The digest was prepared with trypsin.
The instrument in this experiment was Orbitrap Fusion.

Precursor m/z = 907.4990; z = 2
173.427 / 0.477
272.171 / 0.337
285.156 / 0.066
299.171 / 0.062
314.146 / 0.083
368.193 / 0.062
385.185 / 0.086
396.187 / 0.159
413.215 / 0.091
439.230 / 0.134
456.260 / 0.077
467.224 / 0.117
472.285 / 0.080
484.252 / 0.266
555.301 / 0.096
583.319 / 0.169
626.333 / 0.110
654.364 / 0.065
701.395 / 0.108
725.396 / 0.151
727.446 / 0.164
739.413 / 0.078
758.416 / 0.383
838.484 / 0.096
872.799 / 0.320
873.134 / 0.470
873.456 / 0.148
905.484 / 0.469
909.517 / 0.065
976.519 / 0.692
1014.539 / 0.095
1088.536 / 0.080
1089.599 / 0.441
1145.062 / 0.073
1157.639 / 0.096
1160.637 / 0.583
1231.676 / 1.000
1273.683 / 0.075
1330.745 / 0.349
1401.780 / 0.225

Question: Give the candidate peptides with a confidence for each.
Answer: VGGAQAVAALAFGTQSIPR
Estimated confidence: 99%
Alternative assignments: none close

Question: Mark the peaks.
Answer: 272.171 y2+; 285.156 b4+; 299.171 internal-QAV; 314.146 internal-GGAQ; 396.187 b5-NH3+; 413.215 b5+; 467.224 b6-NH3+; 472.285 y4+; 484.252 b6+; 583.319 b7+; 654.364 b8+; 701.395 y6+; 725.396 b9+; 758.416 y7+; 838.484 b10+; 905.484 y8+; 909.517 b11+; 976.519 y9+; 1089.599 y10+; 1160.637 y11+; 1231.676 y12+; 1330.745 y13+; 1401.780 y14+

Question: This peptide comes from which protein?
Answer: Histidinol dehydrogenase (hisD, A0A3E2VHR1, Enterocloster citroniae), residues 187 to 205 (other genes whose proteins hold it: 1).

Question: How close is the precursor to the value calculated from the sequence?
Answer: Against the calculated m/z of 907.4996, the error is -0.7 ppm.